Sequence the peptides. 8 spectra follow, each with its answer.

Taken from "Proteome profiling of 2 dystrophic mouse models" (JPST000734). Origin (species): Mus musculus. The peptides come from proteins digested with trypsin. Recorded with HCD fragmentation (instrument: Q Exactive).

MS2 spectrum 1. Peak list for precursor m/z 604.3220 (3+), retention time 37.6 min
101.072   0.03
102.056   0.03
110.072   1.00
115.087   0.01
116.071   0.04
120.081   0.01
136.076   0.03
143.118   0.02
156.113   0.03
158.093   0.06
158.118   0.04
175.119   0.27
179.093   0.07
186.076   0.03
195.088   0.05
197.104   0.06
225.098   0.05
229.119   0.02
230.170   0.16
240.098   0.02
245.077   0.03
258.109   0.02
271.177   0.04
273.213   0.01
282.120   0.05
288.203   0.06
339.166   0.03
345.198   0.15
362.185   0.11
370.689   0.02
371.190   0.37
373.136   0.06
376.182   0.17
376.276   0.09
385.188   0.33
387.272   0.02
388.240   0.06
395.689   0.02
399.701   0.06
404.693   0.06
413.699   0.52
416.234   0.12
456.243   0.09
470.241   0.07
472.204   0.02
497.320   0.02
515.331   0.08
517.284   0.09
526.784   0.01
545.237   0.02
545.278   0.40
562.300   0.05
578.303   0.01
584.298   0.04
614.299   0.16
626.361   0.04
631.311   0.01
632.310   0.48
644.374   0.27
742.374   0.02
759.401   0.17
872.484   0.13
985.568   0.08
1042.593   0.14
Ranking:
* [TMT6plex]-DAESHGLIDEQVLR: 99%
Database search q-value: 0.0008; Neutral mass: 1809.944 Da; Order not shown by the fragments: none
Marked peaks:
101.072   0.03 imm Q
102.056   0.03 imm E
110.072   1.00 imm H
115.087   0.01 n/a
116.071   0.04 n/a
120.081   0.01 n/a
136.076   0.03 n/a
143.118   0.02 n/a
156.113   0.03 n/a
158.093   0.06 y1-NH3
158.118   0.04 n/a
175.119   0.27 y1
179.093   0.07 n/a
186.076   0.03 n/a
195.088   0.05 internal-HG
197.104   0.06 internal-SH-CO
225.098   0.05 internal-SH
229.119   0.02 internal-ID
230.170   0.16 whole tag
240.098   0.02 internal-EQ-H2O
245.077   0.03 internal-DE
258.109   0.02 internal-EQ
271.177   0.04 y2-NH3
273.213   0.01 n/a
282.120   0.05 internal-SHG
288.203   0.06 y2
339.166   0.03 n/a
345.198   0.15 b1
362.185   0.11 n/a
370.689   0.02 n/a
371.190   0.37 n/a
373.136   0.06 internal-DEQ
376.182   0.17 b5-H2O 2+
376.276   0.09 n/a
385.188   0.33 b5 2+
387.272   0.02 y3
388.240   0.06 a2
395.689   0.02 n/a
399.701   0.06 n/a
404.693   0.06 b6-H2O 2+
413.699   0.52 b6 2+
416.234   0.12 b2
456.243   0.09 n/a
470.241   0.07 b7 2+
472.204   0.02 internal-DEQV
497.320   0.02 y4-H2O
515.331   0.08 y4
517.284   0.09 a3
526.784   0.01 b8 2+
545.237   0.02 n/a
545.278   0.40 b3
562.300   0.05 n/a
578.303   0.01 n/a
584.298   0.04 b9 2+
614.299   0.16 b4-H2O
626.361   0.04 y5-H2O
631.311   0.01 n/a
632.310   0.48 b4
644.374   0.27 y5
742.374   0.02 y6-NH3
759.401   0.17 y6
872.484   0.13 y7
985.568   0.08 y8
1042.593   0.14 y9

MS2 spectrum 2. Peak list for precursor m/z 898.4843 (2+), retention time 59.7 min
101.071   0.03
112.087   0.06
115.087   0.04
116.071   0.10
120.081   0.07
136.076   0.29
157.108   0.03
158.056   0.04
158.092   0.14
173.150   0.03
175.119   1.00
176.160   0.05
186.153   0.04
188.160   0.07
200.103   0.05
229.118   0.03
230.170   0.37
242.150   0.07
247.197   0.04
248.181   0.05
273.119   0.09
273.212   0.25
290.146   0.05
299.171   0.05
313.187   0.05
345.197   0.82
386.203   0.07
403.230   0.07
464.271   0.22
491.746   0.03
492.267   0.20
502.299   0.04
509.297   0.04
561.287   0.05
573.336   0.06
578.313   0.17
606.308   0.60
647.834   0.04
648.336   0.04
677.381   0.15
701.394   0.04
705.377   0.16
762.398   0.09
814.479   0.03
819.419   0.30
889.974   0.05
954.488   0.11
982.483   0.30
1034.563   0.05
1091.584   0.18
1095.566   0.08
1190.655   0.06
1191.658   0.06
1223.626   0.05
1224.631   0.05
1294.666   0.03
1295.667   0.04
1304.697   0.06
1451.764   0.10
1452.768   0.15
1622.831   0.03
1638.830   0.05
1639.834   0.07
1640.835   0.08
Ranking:
* [TMT6plex]-DFNVGGYIQAVLDR: 99%
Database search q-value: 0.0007; Neutral mass: 1794.954 Da; Order not shown by the fragments: none
Marked peaks:
101.071   0.03 imm Q
112.087   0.06 imm R-NH3
115.087   0.04 n/a
116.071   0.10 n/a
120.081   0.07 imm F
136.076   0.29 imm Y
157.108   0.03 y1-H2O
158.056   0.04 n/a
158.092   0.14 y1-NH3
173.150   0.03 n/a
175.119   1.00 y1
176.160   0.05 n/a
186.153   0.04 n/a
188.160   0.07 n/a
200.103   0.05 internal-QA
229.118   0.03 internal-LD
230.170   0.37 whole tag
242.150   0.07 internal-IQ
247.197   0.04 n/a
248.181   0.05 n/a
273.119   0.09 y2-NH3
273.212   0.25 n/a
290.146   0.05 y2
299.171   0.05 internal-QAV
313.187   0.05 internal-IQA
345.197   0.82 b1
386.203   0.07 y3-NH3
403.230   0.07 y3
464.271   0.22 a2
491.746   0.03 n/a
492.267   0.20 b2
502.299   0.04 y4
509.297   0.04 n/a
561.287   0.05 n/a
573.336   0.06 y5
578.313   0.17 a3
606.308   0.60 b3
647.834   0.04 n/a
648.336   0.04 n/a
677.381   0.15 a4
701.394   0.04 y6
705.377   0.16 b4
762.398   0.09 b5
814.479   0.03 y7
819.419   0.30 b6
889.974   0.05 precursor-NH3 2+
954.488   0.11 a7
982.483   0.30 b7
1034.563   0.05 y9
1091.584   0.18 y10
1095.566   0.08 b8
1190.655   0.06 y11
1191.658   0.06 y11 isotope
1223.626   0.05 b9
1224.631   0.05 b9 isotope
1294.666   0.03 b10
1295.667   0.04 b10 isotope
1304.697   0.06 y12
1451.764   0.10 y13
1452.768   0.15 y13 isotope
1622.831   0.03 n/a
1638.830   0.05 n/a
1639.834   0.07 n/a
1640.835   0.08 n/a

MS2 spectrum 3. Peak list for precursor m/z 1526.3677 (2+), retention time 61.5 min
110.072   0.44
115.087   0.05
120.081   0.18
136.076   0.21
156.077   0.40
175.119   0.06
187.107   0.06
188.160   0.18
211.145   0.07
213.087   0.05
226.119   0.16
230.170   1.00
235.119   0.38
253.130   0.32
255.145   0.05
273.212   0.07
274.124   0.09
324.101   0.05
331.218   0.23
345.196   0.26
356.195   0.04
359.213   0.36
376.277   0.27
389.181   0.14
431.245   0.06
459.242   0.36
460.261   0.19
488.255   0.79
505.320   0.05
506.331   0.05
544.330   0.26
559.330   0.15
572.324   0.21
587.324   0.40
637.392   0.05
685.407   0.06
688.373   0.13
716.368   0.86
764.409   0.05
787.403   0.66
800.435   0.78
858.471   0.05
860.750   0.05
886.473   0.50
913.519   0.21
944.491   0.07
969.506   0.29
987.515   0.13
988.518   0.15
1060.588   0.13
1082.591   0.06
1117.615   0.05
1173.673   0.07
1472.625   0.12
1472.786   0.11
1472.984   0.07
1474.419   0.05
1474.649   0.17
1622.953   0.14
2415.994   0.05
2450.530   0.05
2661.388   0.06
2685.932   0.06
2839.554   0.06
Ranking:
* [TMT6plex]-EEVEAVTIVETPPLVVVGVVGYVATPR: 90%
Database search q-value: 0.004; Neutral mass: 3050.721 Da; Order not shown by the fragments: I8-T11, P12-P26
Marked peaks:
110.072   0.44 n/a
115.087   0.05 n/a
120.081   0.18 n/a
136.076   0.21 imm Y
156.077   0.40 n/a
175.119   0.06 y1
187.107   0.06 n/a
188.160   0.18 n/a
211.145   0.07 internal-PL
213.087   0.05 n/a
226.119   0.16 n/a
230.170   1.00 whole tag
235.119   0.38 n/a
253.130   0.32 n/a
255.145   0.05 y2-NH3
273.212   0.07 n/a
274.124   0.09 n/a
324.101   0.05 n/a
331.218   0.23 a1
345.196   0.26 n/a
356.195   0.04 y3-NH3
359.213   0.36 b1
376.277   0.27 n/a
389.181   0.14 n/a
431.245   0.06 n/a
459.242   0.36 n/a
460.261   0.19 a2
488.255   0.79 b2
505.320   0.05 n/a
506.331   0.05 internal-PPLVV
544.330   0.26 n/a
559.330   0.15 a3
572.324   0.21 n/a
587.324   0.40 b3
637.392   0.05 n/a
685.407   0.06 n/a
688.373   0.13 y6-H2O
716.368   0.86 b4
764.409   0.05 n/a
787.403   0.66 b5
800.435   0.78 n/a
858.471   0.05 a6
860.750   0.05 n/a
886.473   0.50 b6
913.519   0.21 n/a
944.491   0.07 n/a
969.506   0.29 b7-H2O
987.515   0.13 b7
988.518   0.15 b7 isotope
1060.588   0.13 n/a
1082.591   0.06 b8-H2O
1117.615   0.05 n/a
1173.673   0.07 n/a
1472.625   0.12 n/a
1472.786   0.11 n/a
1472.984   0.07 n/a
1474.419   0.05 n/a
1474.649   0.17 n/a
1622.953   0.14 y16
2415.994   0.05 n/a
2450.530   0.05 n/a
2661.388   0.06 n/a
2685.932   0.06 n/a
2839.554   0.06 n/a

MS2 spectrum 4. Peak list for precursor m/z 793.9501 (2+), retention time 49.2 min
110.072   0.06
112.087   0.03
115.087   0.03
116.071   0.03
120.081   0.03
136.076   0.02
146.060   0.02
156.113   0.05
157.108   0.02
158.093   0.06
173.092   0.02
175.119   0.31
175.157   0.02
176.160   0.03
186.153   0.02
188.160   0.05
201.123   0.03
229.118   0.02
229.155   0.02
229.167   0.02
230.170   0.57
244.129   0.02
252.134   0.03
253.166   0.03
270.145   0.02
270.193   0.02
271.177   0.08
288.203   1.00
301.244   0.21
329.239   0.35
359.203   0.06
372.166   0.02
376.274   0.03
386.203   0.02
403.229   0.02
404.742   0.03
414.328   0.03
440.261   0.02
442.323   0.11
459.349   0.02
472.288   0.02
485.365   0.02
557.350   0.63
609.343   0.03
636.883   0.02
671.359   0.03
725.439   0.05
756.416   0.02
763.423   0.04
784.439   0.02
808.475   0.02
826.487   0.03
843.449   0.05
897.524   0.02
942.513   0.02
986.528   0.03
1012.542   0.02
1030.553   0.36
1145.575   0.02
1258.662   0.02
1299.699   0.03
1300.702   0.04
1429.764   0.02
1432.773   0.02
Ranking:
* [TMT6plex]-VIDPATATSVDLR: 99%
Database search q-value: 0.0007; Neutral mass: 1585.886 Da; Order not shown by the fragments: P4-A5, T8-V10
Marked peaks:
110.072   0.06 n/a
112.087   0.03 imm R-NH3
115.087   0.03 n/a
116.071   0.03 n/a
120.081   0.03 n/a
136.076   0.02 n/a
146.060   0.02 n/a
156.113   0.05 n/a
157.108   0.02 y1-H2O
158.093   0.06 y1-NH3
173.092   0.02 internal-AT
175.119   0.31 y1
175.157   0.02 n/a
176.160   0.03 n/a
186.153   0.02 n/a
188.160   0.05 n/a
201.123   0.03 internal-ID-CO
229.118   0.02 internal-ID
229.155   0.02 n/a
229.167   0.02 n/a
230.170   0.57 whole tag
244.129   0.02 internal-ATA
252.134   0.03 internal-PAT-H2O
253.166   0.03 n/a
270.145   0.02 internal-PAT
270.193   0.02 y2-H2O
271.177   0.08 y2-NH3
288.203   1.00 y2
301.244   0.21 a1
329.239   0.35 b1
359.203   0.06 n/a
372.166   0.02 n/a
376.274   0.03 n/a
386.203   0.02 y3-NH3
403.229   0.02 y3
404.742   0.03 n/a
414.328   0.03 a2
440.261   0.02 n/a
442.323   0.11 b2
459.349   0.02 n/a
472.288   0.02 n/a
485.365   0.02 n/a
557.350   0.63 b3
609.343   0.03 n/a
636.883   0.02 n/a
671.359   0.03 n/a
725.439   0.05 b5
756.416   0.02 n/a
763.423   0.04 n/a
784.439   0.02 n/a
808.475   0.02 b6-H2O
826.487   0.03 b6
843.449   0.05 n/a
897.524   0.02 b7
942.513   0.02 n/a
986.528   0.03 n/a
1012.542   0.02 y10-H2O
1030.553   0.36 y10
1145.575   0.02 y11
1258.662   0.02 y12
1299.699   0.03 b11
1300.702   0.04 b11 isotope
1429.764   0.02 n/a
1432.773   0.02 n/a

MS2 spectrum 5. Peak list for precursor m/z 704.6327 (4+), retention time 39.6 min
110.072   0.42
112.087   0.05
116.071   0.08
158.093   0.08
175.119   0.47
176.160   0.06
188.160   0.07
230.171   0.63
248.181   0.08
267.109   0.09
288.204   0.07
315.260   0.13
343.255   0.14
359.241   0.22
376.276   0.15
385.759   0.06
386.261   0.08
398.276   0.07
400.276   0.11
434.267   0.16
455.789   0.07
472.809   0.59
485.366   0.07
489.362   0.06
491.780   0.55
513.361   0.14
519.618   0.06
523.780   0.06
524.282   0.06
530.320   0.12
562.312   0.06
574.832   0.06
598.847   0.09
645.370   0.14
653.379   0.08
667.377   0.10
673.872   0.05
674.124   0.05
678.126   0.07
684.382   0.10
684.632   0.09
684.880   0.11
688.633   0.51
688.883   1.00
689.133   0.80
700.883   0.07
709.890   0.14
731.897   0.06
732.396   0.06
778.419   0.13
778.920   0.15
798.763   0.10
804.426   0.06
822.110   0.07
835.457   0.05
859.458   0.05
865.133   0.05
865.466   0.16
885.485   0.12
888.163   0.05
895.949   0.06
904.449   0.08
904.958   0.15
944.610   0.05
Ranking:
* [TMT6plex]-LGLM[Oxidation]RDDTLHETEDVK[TMT6plex]EAIR: 99%
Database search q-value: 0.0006; Neutral mass: 2814.502 Da; Order not shown by the fragments: M4-D7, T8-L9, T12-E13, V15-E17
Marked peaks:
110.072   0.42 imm H
112.087   0.05 imm R-NH3
116.071   0.08 n/a
158.093   0.08 y1-NH3
175.119   0.47 y1
176.160   0.06 n/a
188.160   0.07 n/a
230.171   0.63 whole tag
248.181   0.08 n/a
267.109   0.09 n/a
288.204   0.07 y2
315.260   0.13 a1
343.255   0.14 b1
359.241   0.22 y3
376.276   0.15 n/a
385.759   0.06 n/a
386.261   0.08 n/a
398.276   0.07 n/a
400.276   0.11 b2
434.267   0.16 n/a
455.789   0.07 n/a
472.809   0.59 y6 2+
485.366   0.07 a3
489.362   0.06 n/a
491.780   0.55 n/a
513.361   0.14 b3
519.618   0.06 n/a
523.780   0.06 b7 2+
524.282   0.06 b7 2+ isotope
530.320   0.12 y7 2+
562.312   0.06 n/a
574.832   0.06 n/a
598.847   0.09 n/a
645.370   0.14 y9 2+
653.379   0.08 n/a
667.377   0.10 n/a
673.872   0.05 n/a
674.124   0.05 n/a
678.126   0.07 n/a
684.382   0.10 n/a
684.632   0.09 n/a
684.880   0.11 n/a
688.633   0.51 precursor-CH4SO 4+
688.883   1.00 precursor-CH4SO 4+ isotope
689.133   0.80 precursor-CH4SO 4+ 2nd isotope
700.883   0.07 y10-H2O 2+
709.890   0.14 y10 2+
731.897   0.06 n/a
732.396   0.06 n/a
778.419   0.13 y11 2+
778.920   0.15 y11 2+ isotope
798.763   0.10 n/a
804.426   0.06 n/a
822.110   0.07 n/a
835.457   0.05 n/a
859.458   0.05 n/a
865.133   0.05 n/a
865.466   0.16 n/a
885.485   0.12 y13 2+
888.163   0.05 n/a
895.949   0.06 n/a
904.449   0.08 n/a
904.958   0.15 n/a
944.610   0.05 y6

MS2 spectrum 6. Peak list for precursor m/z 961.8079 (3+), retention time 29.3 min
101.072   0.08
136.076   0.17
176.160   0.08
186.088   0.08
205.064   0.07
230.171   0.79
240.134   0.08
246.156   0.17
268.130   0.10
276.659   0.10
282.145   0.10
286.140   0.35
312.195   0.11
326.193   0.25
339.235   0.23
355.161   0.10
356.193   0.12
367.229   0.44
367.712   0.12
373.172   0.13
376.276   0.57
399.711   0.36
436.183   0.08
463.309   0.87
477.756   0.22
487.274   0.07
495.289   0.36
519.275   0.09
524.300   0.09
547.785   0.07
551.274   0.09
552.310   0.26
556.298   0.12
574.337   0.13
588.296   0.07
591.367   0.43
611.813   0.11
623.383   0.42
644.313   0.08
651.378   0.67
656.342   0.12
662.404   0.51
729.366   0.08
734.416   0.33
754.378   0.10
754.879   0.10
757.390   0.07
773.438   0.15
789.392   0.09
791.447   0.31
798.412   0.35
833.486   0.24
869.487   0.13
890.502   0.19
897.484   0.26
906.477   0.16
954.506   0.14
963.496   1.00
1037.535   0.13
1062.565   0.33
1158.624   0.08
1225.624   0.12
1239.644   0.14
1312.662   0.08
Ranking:
* [Acetyl]-HQGVM[Oxidation]VGM[Oxidation]GQK[TMT6plex]DSYVGDEAQSK[TMT6plex]: 90%
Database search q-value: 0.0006; Neutral mass: 2882.402 Da; Order not shown by the fragments: H1-D12
Marked peaks:
101.072   0.08 imm Q
136.076   0.17 imm Y
176.160   0.08 n/a
186.088   0.08 n/a
205.064   0.07 n/a
230.171   0.79 whole tag
240.134   0.08 n/a
246.156   0.17 n/a
268.130   0.10 n/a
276.659   0.10 n/a
282.145   0.10 n/a
286.140   0.35 n/a
312.195   0.11 n/a
326.193   0.25 n/a
339.235   0.23 n/a
355.161   0.10 n/a
356.193   0.12 n/a
367.229   0.44 n/a
367.712   0.12 n/a
373.172   0.13 n/a
376.276   0.57 y1
399.711   0.36 n/a
436.183   0.08 n/a
463.309   0.87 y2
477.756   0.22 n/a
487.274   0.07 n/a
495.289   0.36 n/a
519.275   0.09 n/a
524.300   0.09 n/a
547.785   0.07 n/a
551.274   0.09 n/a
552.310   0.26 n/a
556.298   0.12 n/a
574.337   0.13 y3-NH3
588.296   0.07 n/a
591.367   0.43 y3
611.813   0.11 n/a
623.383   0.42 n/a
644.313   0.08 n/a
651.378   0.67 n/a
656.342   0.12 n/a
662.404   0.51 y4
729.366   0.08 n/a
734.416   0.33 n/a
754.378   0.10 n/a
754.879   0.10 n/a
757.390   0.07 n/a
773.438   0.15 y5-H2O
789.392   0.09 n/a
791.447   0.31 y5
798.412   0.35 n/a
833.486   0.24 n/a
869.487   0.13 n/a
890.502   0.19 n/a
897.484   0.26 n/a
906.477   0.16 y6
954.506   0.14 n/a
963.496   1.00 y7
1037.535   0.13 n/a
1062.565   0.33 y8
1158.624   0.08 n/a
1225.624   0.12 y9
1239.644   0.14 n/a
1312.662   0.08 y10

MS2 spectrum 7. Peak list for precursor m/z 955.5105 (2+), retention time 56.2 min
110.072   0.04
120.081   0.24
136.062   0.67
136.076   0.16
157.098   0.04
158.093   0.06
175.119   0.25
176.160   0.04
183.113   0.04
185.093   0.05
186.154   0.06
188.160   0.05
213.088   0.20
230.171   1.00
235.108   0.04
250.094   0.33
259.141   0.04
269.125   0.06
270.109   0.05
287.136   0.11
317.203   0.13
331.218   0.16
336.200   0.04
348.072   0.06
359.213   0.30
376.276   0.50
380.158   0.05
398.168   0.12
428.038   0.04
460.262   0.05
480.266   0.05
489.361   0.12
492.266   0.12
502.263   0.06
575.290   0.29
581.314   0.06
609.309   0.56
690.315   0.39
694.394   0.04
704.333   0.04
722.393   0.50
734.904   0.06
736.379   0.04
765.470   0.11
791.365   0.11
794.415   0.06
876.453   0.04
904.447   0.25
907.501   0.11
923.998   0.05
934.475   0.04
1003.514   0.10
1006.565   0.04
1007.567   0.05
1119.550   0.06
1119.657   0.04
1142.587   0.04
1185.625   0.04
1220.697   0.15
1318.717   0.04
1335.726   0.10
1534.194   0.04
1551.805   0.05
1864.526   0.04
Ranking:
* [TMT6plex]-ETDDTLVLSFVGQTR: 99%
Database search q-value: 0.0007; Neutral mass: 1909.006 Da; Order not shown by the fragments: S9-T14
Marked peaks:
110.072   0.04 n/a
120.081   0.24 imm F
136.062   0.67 n/a
136.076   0.16 n/a
157.098   0.04 n/a
158.093   0.06 y1-NH3
175.119   0.25 y1
176.160   0.04 n/a
183.113   0.04 n/a
185.093   0.05 n/a
186.154   0.06 n/a
188.160   0.05 n/a
213.088   0.20 n/a
230.171   1.00 whole tag
235.108   0.04 n/a
250.094   0.33 n/a
259.141   0.04 y2-NH3
269.125   0.06 internal-GQT-H2O
270.109   0.05 n/a
287.136   0.11 internal-GQT
317.203   0.13 n/a
331.218   0.16 a1
336.200   0.04 n/a
348.072   0.06 n/a
359.213   0.30 b1
376.276   0.50 n/a
380.158   0.05 n/a
398.168   0.12 n/a
428.038   0.04 n/a
460.262   0.05 b2
480.266   0.05 n/a
489.361   0.12 n/a
492.266   0.12 n/a
502.263   0.06 n/a
575.290   0.29 b3
581.314   0.06 n/a
609.309   0.56 n/a
690.315   0.39 b4
694.394   0.04 n/a
704.333   0.04 n/a
722.393   0.50 n/a
734.904   0.06 n/a
736.379   0.04 n/a
765.470   0.11 n/a
791.365   0.11 b5
794.415   0.06 y7
876.453   0.04 a6
904.447   0.25 b6
907.501   0.11 y8
923.998   0.05 n/a
934.475   0.04 n/a
1003.514   0.10 b7
1006.565   0.04 y9
1007.567   0.05 y9 isotope
1119.550   0.06 n/a
1119.657   0.04 y10
1142.587   0.04 n/a
1185.625   0.04 b9-H2O
1220.697   0.15 y11
1318.717   0.04 n/a
1335.726   0.10 y12
1534.194   0.04 n/a
1551.805   0.05 y14
1864.526   0.04 n/a

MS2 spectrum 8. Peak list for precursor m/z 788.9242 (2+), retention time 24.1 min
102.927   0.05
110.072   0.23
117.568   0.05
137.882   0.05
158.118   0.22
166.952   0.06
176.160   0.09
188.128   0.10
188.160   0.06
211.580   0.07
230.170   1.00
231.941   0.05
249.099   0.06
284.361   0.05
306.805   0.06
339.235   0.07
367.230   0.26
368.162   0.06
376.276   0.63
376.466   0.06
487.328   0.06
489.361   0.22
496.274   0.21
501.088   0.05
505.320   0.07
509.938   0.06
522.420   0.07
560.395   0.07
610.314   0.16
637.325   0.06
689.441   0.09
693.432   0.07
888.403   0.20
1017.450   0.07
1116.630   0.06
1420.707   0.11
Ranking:
* [TMT6plex]-HENYDEALK[TMT6plex]: 99%
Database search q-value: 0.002; Neutral mass: 1575.834 Da; Order not shown by the fragments: Y4-D5
Marked peaks:
102.927   0.05 n/a
110.072   0.23 imm H
117.568   0.05 n/a
137.882   0.05 n/a
158.118   0.22 n/a
166.952   0.06 n/a
176.160   0.09 n/a
188.128   0.10 n/a
188.160   0.06 n/a
211.580   0.07 n/a
230.170   1.00 whole tag
231.941   0.05 n/a
249.099   0.06 n/a
284.361   0.05 n/a
306.805   0.06 n/a
339.235   0.07 a1
367.230   0.26 b1
368.162   0.06 n/a
376.276   0.63 y1
376.466   0.06 n/a
487.328   0.06 n/a
489.361   0.22 y2
496.274   0.21 b2
501.088   0.05 n/a
505.320   0.07 n/a
509.938   0.06 n/a
522.420   0.07 n/a
560.395   0.07 y3
610.314   0.16 b3
637.325   0.06 n/a
689.441   0.09 y4
693.432   0.07 n/a
888.403   0.20 b5
1017.450   0.07 b6
1116.630   0.06 n/a
1420.707   0.11 n/a